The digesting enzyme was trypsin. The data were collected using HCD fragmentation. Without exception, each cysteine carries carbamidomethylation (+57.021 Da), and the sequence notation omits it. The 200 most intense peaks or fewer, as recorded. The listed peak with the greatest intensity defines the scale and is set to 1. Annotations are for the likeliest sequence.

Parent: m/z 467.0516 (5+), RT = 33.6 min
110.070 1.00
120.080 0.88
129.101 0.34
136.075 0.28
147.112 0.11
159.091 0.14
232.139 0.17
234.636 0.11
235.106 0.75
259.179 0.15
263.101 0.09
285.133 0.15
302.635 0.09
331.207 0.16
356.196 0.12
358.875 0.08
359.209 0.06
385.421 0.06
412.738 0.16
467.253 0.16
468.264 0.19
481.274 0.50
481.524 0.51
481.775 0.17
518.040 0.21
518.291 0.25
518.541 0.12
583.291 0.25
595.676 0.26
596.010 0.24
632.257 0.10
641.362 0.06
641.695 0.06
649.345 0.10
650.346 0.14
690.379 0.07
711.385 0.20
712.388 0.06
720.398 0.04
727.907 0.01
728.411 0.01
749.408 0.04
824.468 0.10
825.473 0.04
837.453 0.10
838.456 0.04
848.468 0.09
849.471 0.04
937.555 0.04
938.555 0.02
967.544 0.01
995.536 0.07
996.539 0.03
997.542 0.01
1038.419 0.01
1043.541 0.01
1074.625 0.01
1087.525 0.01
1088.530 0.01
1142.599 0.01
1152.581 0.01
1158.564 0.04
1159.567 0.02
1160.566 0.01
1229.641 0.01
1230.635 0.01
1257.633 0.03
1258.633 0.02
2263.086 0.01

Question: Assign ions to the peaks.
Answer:
232.14 y2 +GR
331.21 y3 +V
234.64 y4^2 +H
583.29 y5 +D
711.39 y6 +K
356.20 y6^2
824.47 y7 +L
412.74 y7^2
937.56 y8 +L
358.88 y9^3 +H
595.68 y16^3
641.36 y17^3 +H
690.38 y18^3 +F
263.10 b2 +DF
1087.53 b9
1158.56 b10 +A
1257.63 b11 +V
235.11 a2
1229.64 a11
285.13 int(FH)
110.07 imm(H)
120.08 imm(F)
359.21 y9^3 isotope
596.01 y16^3 isotope
641.70 y17^3 isotope
712.39 y6 isotope
825.47 y7 isotope
938.56 y8 isotope
1088.53 b9 isotope
1159.57 b10 isotope
1160.57 b10 2nd isotope
1230.64 a11 isotope
1258.63 b11 isotope

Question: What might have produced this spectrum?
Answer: {"DFFHGLRVDAVHLLKDHVGR": "very strong, 99%"}

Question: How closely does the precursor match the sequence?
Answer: Referenced to the computed m/z of 467.0552, the error is -7.7 ppm.

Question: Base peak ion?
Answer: The signal at m/z 110.070 corresponds to imm(H), namely the immonium ion of histidine.